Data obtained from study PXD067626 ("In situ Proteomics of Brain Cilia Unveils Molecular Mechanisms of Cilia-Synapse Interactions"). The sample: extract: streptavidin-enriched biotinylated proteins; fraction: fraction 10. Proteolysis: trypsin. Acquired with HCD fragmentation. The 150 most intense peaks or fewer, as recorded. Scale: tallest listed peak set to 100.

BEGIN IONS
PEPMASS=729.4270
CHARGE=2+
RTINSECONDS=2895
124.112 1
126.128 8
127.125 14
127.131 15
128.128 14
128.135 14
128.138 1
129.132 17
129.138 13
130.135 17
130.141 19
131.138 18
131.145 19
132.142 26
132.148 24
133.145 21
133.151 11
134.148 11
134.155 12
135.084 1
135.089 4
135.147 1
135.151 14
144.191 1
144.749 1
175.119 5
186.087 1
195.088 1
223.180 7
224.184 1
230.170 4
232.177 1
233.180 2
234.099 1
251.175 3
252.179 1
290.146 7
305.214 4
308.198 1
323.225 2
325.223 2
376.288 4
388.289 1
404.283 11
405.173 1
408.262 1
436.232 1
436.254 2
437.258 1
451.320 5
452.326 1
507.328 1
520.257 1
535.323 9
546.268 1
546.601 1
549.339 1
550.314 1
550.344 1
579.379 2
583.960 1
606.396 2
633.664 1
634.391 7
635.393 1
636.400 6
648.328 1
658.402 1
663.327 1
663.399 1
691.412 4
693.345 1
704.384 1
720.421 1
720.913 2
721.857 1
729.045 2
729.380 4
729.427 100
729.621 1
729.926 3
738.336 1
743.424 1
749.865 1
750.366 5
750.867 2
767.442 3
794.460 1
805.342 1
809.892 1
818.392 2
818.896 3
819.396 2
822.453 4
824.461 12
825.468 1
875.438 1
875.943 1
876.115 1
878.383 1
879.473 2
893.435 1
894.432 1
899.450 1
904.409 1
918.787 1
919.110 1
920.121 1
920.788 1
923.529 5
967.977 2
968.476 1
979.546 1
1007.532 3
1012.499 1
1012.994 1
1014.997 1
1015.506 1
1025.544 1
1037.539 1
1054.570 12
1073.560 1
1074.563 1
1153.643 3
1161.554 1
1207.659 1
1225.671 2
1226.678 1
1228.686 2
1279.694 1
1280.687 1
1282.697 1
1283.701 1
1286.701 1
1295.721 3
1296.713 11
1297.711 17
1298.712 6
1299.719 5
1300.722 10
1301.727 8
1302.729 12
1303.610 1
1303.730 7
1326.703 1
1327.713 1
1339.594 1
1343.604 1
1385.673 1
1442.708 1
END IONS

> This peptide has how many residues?
Its length is 8 residues.

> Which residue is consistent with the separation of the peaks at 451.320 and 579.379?
The match is glutamine (Q): gap 128.059, residue mass 128.059.

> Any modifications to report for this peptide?
Yes, report a TMTpro tag on the N-terminus and a TMTpro tag on K8.

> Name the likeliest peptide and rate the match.
(+304.21)-VMVGMGQK(+304.21), 99%

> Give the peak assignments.
m/z 126.128: reporter
m/z 127.125: reporter
m/z 127.131: reporter
m/z 128.128: reporter
m/z 128.135: reporter
m/z 128.138: reporter
m/z 129.132: reporter
m/z 129.138: reporter
m/z 130.135: reporter
m/z 130.141: reporter
m/z 131.138: reporter
m/z 131.145: reporter
m/z 132.142: reporter
m/z 132.148: reporter
m/z 133.145: reporter
m/z 133.151: reporter
m/z 134.148: reporter
m/z 134.155: reporter
m/z 135.147: reporter
m/z 135.151: reporter
m/z 305.214: cleaved tag
m/z 376.288: a1
m/z 404.283: b1
m/z 451.320: y1
m/z 452.326: y1 M+1
m/z 507.328: a2
m/z 535.323: b2
m/z 579.379: y2
m/z 606.396: a3
m/z 634.391: b3
m/z 635.393: b3 M+1
m/z 636.400: y3
m/z 691.412: b4
m/z 720.421: prec-H2O++
m/z 720.913: prec-NH3++
m/z 729.427: prec++
m/z 729.926: prec++ M+1
m/z 767.442: y4
m/z 794.460: a5
m/z 822.453: b5
m/z 824.461: y5
m/z 825.468: y5 M+1
m/z 879.473: b6
m/z 923.529: y6
m/z 1007.532: b7
m/z 1037.539: y7-NH3
m/z 1054.570: y7

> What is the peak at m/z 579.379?
The peak at m/z 579.379 comes from y2, that is, the last 2 residues (QK), charge 1+.

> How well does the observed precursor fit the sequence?
Against the calculated m/z of 729.4268, the error is +0.2 ppm.

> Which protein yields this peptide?
Actin, cytoplasmic 2 (Actg1, P63260), residues 43 to 50 (shared; other genes: 7).